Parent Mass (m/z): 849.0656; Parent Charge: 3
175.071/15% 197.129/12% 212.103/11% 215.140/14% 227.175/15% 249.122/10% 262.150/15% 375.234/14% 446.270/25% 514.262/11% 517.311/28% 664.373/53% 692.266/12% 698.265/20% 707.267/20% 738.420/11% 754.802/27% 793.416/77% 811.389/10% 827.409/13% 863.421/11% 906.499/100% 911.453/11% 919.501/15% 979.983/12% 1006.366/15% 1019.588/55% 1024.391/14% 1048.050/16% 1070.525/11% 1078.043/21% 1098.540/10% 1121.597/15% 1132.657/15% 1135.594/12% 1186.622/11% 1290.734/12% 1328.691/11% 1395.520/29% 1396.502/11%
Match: TGSETDTC[+57.0215]TAC[+57.0215]AGTLILEFAALSR, confident
Molecular formula: C105H173N29O40S2
Theoretical neutral mass: 2544.1836 Da
Mass error: -3.4 ppm
Intensity explained: 62%
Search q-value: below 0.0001
Source protein: alpha-1,2-Mannosidase (Edem3, A0A8C2LLA7)
Measured neutral mass: 2544.175 Da
Residues whose order the peaks leave open: T1-T7, C8-A10, C11-A12, G13-T14, S23-R24
Fragment matches: 197.129: internal TL-H2O; 215.140: internal TL; 227.175: internal LI; 262.150: y2; 375.234: y3; 446.270: y4; 517.311: y5; 664.373: y6; 692.266: b7; 793.416: y7; 906.499: y8; 1006.366: b10-H2O; 1019.588: y9; 1024.391: b10; 1132.657: y10; 1290.734: y12; 1395.520: b14-H2O

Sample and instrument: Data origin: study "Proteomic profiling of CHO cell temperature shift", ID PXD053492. Organism: Cricetulus griseus. The sample: strain: CHO-K1 (monoclonal antibody producing); material: cells; medium: SFM-II; treatment: 37 °C (no shift). Proteins were cut into peptides with trypsin. The instrument was Orbitrap Eclipse, and the fragmentation method was HCD.